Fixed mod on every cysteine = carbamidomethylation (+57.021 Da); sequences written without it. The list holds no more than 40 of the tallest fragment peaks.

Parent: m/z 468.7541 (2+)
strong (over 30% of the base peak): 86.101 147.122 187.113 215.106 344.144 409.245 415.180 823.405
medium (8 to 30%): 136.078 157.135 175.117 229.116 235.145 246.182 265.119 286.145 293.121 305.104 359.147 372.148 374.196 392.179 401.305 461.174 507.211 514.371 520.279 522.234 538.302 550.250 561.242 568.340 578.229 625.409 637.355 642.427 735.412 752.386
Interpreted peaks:
y7 823.405
y3 409.245
DVE internal 344.144
ADVE internal 415.180
y2 246.182
a2 157.135
imm(Y) 136.078
y4-H2O 520.279
y6 752.386
VEY internal 392.179
DVEY internal 507.211
y5 637.355
Ranking:
1) IADVEYVK - almost certain
Modified residues: none; Precursor error: -2.9 ppm; Intensity explained: 37%; Order not shown by the fragments: V4-E5, V7-K8

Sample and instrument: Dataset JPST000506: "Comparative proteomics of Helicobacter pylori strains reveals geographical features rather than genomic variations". Recorded for this sample: organism: Helicobacter pylori. The proteins were cleaved with trypsin.